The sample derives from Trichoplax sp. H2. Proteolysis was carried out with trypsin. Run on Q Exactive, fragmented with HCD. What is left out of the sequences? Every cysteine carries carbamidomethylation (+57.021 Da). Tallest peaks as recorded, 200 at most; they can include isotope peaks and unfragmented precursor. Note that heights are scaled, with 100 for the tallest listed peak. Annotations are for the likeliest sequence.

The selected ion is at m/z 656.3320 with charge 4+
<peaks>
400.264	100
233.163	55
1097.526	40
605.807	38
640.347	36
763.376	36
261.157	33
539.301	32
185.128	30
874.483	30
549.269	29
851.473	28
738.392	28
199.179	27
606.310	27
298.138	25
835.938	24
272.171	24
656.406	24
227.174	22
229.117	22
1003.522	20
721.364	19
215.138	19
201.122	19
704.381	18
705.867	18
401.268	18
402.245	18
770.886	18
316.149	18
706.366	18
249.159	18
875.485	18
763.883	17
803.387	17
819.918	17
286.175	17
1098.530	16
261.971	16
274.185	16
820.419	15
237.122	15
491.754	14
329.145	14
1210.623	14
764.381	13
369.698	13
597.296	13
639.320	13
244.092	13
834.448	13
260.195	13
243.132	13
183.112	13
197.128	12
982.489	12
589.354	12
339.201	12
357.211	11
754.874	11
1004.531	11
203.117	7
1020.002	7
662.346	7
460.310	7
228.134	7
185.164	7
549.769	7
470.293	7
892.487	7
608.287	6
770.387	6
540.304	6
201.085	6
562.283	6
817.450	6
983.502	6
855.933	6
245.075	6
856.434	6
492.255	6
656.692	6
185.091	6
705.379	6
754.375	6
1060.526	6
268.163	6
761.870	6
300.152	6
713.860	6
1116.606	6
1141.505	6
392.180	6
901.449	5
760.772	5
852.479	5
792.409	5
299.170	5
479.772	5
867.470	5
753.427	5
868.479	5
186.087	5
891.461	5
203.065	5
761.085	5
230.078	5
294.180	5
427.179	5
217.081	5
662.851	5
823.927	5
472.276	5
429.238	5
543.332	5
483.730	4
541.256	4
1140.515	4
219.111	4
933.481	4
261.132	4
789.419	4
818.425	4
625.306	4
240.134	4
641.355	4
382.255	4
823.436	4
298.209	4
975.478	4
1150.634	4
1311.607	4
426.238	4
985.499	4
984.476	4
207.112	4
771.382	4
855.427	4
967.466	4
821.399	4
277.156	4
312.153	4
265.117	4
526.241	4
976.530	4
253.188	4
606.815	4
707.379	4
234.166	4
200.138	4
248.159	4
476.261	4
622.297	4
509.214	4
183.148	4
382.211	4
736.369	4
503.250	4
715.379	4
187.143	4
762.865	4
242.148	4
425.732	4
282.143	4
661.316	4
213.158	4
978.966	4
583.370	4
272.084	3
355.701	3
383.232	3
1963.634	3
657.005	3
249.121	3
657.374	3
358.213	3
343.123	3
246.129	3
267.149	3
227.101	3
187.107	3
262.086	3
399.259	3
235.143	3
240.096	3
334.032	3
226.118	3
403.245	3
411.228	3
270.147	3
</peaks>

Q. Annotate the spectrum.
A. 274.19 is y2, 402.25 is y3, 539.30 is y4, 640.35 is y5, 753.43 is y6, 867.47 is y7, 982.49 is y8, 491.75 is y8^2+, 1097.53 is y9, 549.27 is y9^2+, 605.81 is y10^2+, 662.35 is y11^2+, 705.87 is y12^2+, 763.38 is y13^2+, 819.92 is y14^2+, 901.45 is y15^2+, 261.16 is b2, 562.28 is b5, 821.40 is b8, 425.73 is y7-17^2+, 597.30 is y10-17^2+, 754.38 is y13-18^2+, 803.39 is b8-18, 233.16 is a2, 298.14 is int LDS-18, 316.15 is int LDS, 392.18 is int YLD, 234.17 is a2 isotope, 403.25 is y3 isotope, 492.26 is y8^2+ isotope, 540.30 is y4 isotope, 549.77 is y9^2+ isotope, 606.31 is y10^2+ isotope, 606.82 is y10^2+ 2nd isotope, 641.36 is y5 isotope, 662.85 is y11^2+ isotope, 706.37 is y12^2+ isotope, 763.88 is y13^2+ isotope, 764.38 is y13^2+ 2nd isotope, 820.42 is y14^2+ isotope, 868.48 is y7 isotope, 1098.53 is y9 isotope

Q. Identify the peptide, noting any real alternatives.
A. FLVDSSATYLDSLIDDNLTHQVR - confident
Another precursor seems to contribute: IPAGNWVLIEGIDESIIK (3+), giving 260.20 is y2, 339.20 is b4, 460.31 is y4, 589.35 is y5, 639.32 is b6, 704.38 is y6, 738.39 is b7, 851.47 is b8, 874.48 is y8, 1003.52 is y9, 1116.61 is y10